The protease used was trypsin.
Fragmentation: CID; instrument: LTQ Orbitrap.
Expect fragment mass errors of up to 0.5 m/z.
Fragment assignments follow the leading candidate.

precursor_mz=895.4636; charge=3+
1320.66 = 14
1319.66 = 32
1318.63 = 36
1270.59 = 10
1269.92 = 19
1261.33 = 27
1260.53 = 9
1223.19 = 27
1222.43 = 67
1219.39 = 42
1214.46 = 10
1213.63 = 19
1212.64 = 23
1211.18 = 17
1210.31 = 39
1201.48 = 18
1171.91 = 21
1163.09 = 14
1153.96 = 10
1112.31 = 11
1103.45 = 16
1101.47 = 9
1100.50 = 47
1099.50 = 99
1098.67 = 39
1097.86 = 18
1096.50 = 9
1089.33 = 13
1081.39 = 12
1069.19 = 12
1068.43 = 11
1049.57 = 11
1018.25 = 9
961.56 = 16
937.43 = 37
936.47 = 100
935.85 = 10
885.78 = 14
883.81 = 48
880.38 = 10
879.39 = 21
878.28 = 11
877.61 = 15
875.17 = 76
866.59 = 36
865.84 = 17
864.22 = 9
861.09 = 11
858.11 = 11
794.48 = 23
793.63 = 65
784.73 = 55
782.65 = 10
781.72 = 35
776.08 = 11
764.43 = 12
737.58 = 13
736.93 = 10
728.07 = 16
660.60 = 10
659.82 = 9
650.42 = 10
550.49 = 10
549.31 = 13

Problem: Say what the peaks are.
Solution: y5 549.31; y6 +T 650.42; y7 +N 764.43; y8 +D 879.39; y9 +G 936.47; y10 +Y 1099.50; y11 +L 1212.64; y16^2 885.78; y19^2 +IKS 1049.57; y21^2 +FP 1171.91; y21^3 781.72; y22^2 +T 1222.43; b13^2 736.93; b14^2 +L 793.63; b15^2 +Y 875.17; b18^2 +GDN 1018.25; b19^2 +T 1068.43; b20^2 +S 1112.31; b22^2 +TI 1219.39; b23^2 +T 1269.92; b22-18^2 1210.31; y8 isotope 880.38; y9 isotope 937.43; y10 isotope 1100.50; y11 isotope 1213.63

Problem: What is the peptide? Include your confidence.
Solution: IQTFPIKSNLDSQLYGDNTSTITK
Confidence: 99%

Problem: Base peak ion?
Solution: m/z: 936.47 | Ion: y9 | Description: the last 9 residues (GDNTSTITK), charge 1+

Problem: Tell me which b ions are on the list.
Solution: b13, b14, b15, b18, b19, b20, b22 and b23.

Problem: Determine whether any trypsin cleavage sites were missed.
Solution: The missed-cleavage count is 1, with no cut after K7.